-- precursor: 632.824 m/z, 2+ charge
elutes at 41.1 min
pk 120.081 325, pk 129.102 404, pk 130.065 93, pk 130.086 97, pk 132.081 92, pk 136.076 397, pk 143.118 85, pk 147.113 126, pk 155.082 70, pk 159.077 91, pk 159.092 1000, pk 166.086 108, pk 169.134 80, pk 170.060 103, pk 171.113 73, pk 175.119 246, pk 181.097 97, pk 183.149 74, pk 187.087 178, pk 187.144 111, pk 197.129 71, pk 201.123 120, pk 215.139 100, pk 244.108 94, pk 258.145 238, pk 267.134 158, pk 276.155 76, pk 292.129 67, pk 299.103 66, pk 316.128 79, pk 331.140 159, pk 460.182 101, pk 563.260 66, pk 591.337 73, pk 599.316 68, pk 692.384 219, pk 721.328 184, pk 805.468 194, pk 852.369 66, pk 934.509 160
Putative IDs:
1. SGWEITTTLEK | high, 99%
Modifications: none; Formula: C56H89N13O20; Monoisotopic mass: 1263.6347 Da; Intensity explained: 46%; Bonds covered: 6 of 10; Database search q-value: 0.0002; Organism: Mus musculus
Fragment annotation: 129.102 (y1-H2O+), 130.086 (y1-NH3+), 147.113 (y1+), 159.092 (imm(W)), 258.145 (y2-H2O+), 276.155 (y2+), 331.140 (b3+), 460.182 (b4+), 591.337 (y5+), 692.384 (y6+), 805.468 (y7+), 934.509 (y8+)

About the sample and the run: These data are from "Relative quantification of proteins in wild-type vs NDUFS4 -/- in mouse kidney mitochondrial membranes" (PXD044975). This one is from Mus musculus. The protein sample was treated with trypsin for digestion. Spectra from Q Exactive HF, fragmentation method HCD.